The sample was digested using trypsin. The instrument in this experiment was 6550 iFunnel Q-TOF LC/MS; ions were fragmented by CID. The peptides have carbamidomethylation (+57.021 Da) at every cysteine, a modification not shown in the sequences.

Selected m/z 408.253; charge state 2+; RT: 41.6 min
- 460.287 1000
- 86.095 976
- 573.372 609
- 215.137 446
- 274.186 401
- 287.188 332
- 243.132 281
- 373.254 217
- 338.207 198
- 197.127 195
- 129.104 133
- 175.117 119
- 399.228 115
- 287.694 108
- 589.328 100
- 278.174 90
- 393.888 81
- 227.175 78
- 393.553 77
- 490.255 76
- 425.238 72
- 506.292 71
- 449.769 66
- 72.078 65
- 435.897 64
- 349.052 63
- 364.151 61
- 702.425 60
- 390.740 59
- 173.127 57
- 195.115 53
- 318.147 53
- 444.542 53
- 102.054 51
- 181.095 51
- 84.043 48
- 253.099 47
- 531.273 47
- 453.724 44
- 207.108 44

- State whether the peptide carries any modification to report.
  No modification to report.

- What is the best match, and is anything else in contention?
  EILSVVR (secure, 98%)

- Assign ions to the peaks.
  72.078 [V immonium], 84.043 [E-18 immonium], 86.095 [L/I immonium], 102.054 [a1], 175.117 [y1], 215.137 [a2], 227.175 [int(IL)], 243.132 [b2], 274.186 [y2], 287.188 [y5^2], 338.207 [b3-18], 373.254 [y3], 425.238 [b4-18], 460.287 [y4], 573.372 [y5]

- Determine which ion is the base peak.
  The signal at m/z 460.287 corresponds to y4, namely the last 4 residues (SVVR), charge 1+.

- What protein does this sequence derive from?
  CS domain-containing protein (L484_006823, W9RP37, Morus notabilis), residues 64 to 70 (not unique: other genes encoding it, 1).